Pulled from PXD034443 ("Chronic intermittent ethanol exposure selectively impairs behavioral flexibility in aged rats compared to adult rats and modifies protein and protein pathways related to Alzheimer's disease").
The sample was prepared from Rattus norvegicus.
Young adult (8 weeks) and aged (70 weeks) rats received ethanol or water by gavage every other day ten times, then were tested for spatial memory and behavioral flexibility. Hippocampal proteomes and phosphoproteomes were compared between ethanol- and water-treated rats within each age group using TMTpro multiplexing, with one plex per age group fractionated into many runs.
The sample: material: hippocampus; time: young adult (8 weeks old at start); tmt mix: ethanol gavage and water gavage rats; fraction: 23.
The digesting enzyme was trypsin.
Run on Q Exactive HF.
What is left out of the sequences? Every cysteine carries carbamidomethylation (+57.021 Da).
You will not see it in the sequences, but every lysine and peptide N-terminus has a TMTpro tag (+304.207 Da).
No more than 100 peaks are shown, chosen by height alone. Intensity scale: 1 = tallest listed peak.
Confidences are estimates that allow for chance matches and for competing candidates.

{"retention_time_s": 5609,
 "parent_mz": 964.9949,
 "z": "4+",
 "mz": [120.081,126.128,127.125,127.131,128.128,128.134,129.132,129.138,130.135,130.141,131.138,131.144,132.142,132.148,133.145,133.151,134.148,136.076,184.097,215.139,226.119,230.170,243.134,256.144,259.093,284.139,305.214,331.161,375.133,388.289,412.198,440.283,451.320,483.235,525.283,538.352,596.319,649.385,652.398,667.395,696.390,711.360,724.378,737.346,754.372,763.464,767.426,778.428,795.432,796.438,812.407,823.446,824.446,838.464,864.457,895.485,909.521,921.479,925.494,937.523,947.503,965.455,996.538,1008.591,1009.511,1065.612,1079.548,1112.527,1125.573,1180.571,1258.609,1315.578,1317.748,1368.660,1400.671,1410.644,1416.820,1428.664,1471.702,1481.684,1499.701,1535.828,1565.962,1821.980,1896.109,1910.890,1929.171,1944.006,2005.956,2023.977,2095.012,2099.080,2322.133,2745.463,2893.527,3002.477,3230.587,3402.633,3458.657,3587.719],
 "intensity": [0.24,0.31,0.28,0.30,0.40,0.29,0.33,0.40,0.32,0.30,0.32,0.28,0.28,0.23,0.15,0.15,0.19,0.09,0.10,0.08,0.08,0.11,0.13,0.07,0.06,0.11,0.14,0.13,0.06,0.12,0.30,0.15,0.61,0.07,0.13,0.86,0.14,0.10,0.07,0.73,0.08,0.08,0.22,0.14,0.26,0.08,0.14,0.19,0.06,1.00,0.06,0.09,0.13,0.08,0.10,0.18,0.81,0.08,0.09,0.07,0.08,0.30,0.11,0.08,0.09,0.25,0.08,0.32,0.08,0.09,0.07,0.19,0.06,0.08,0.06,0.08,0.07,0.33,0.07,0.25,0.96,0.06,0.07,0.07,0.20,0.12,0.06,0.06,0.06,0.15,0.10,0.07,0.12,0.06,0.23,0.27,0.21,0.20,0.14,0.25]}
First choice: MNEETGADYLAPWQLAQVADGGGLGVIEESK (high, 99%)
Modifications: only the fixed ones | Formula: C157[13C]14H268N38[15N]4O56S | Precursor error: +0.5 ppm | Cleavages seen: 14 of 30 | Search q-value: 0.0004 | Observed mass: 3855.950 Da | Order taken from the database: M1-Y9, P12-Q14, Q17-V18, A19-L24
Peak labels:
reporter 126.13
reporter 127.13
reporter 127.13
reporter 128.13
reporter 128.13
reporter 129.13
reporter 129.14
reporter 130.14
reporter 130.14
reporter 131.14
reporter 131.14
reporter 132.14
reporter 132.15
reporter 133.15
reporter 133.15
reporter 134.15
Imm-Y 136.08
int(IE-CO) 215.14
int(IE) 243.13
int(PW-CO) 256.14
int(EE) 259.09
int(PW) 284.14
cleaved tag 305.21
int(PWQ) 412.20
y(1) 451.32
int(APWQ) 483.24
int(PWQL) 525.28
y(2) 538.35
int(PWQLA) 596.32
y(3)-H2O 649.39
y(3) 667.40
y(12)-NH3++ 724.38
y(4)-H2O 778.43
y(4) 796.44
y(5) 909.52
y(6) 1008.59
y(7) 1065.61
b(9) 1315.58
a(10) 1400.67
b(10)-H2O 1410.64
b(10) 1428.66
a(11) 1471.70
b(11)-H2O 1481.68
b(11) 1499.70
y(13) 1535.83
b(14) 1910.89
b(15)-H2O 2005.96
b(15) 2023.98
b(16) 2095.01
b(18) 2322.13